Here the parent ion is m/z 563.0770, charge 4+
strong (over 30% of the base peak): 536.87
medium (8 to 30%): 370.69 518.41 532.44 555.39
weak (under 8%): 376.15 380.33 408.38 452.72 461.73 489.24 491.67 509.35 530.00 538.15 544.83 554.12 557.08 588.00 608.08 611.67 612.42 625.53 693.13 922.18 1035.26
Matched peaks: b6++ at 461.73, b7++ at 518.41
Possible peptides: {"(tmt)-EVVDSYLPVILDM(cam)IK(tmt)": "35%"}
Observed mass: 2248.279 Da

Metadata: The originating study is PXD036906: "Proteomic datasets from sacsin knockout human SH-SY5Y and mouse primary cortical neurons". Origin (species): Mus musculus. The digesting enzyme was trypsin. Fragmentation by CID. Fragment m/z values are accurate only to about 0.5.